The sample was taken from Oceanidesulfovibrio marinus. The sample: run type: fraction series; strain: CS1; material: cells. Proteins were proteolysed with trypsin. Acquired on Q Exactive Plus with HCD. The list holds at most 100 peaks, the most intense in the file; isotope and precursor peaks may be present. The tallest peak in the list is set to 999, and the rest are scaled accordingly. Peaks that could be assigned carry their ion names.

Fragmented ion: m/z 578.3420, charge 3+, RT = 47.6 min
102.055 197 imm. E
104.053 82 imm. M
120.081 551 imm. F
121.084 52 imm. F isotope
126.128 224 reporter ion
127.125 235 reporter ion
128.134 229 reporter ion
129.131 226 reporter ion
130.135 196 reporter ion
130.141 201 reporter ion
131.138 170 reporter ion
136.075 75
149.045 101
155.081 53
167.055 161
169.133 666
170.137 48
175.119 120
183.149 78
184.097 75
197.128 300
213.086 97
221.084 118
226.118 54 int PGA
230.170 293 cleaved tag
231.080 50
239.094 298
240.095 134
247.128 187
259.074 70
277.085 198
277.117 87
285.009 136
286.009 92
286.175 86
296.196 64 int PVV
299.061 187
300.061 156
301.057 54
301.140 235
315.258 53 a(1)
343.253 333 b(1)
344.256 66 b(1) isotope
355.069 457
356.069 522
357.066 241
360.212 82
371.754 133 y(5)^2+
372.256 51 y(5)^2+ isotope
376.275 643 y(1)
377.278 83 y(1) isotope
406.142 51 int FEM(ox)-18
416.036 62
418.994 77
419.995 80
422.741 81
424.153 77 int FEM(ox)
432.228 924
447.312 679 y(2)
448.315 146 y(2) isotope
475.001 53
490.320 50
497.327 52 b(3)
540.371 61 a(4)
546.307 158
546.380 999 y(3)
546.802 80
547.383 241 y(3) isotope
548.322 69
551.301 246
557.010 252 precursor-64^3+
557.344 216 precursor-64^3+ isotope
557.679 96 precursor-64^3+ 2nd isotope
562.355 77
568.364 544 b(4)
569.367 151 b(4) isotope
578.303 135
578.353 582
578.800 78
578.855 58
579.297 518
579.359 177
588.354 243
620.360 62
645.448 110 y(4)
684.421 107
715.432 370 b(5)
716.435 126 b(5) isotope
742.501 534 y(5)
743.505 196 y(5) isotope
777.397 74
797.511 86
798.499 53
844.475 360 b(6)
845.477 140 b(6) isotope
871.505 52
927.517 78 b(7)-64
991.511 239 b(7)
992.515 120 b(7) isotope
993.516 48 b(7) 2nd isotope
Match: (tmt)-LPGAFEM(ox)PVVAK(tmt)
ID confidence: 0.99
Also possible: nothing close
Modified residues: a TMT 6/10/11-plex tag on the N-terminus, oxidation on M7 and a TMT 6/10/11-plex tag on K12 | Bond coverage: 10 of 11 | Protein: 6,7-dimethyl-8-ribityllumazine synthase (ribH, A0ABX6NGA3) | Residues: 56-67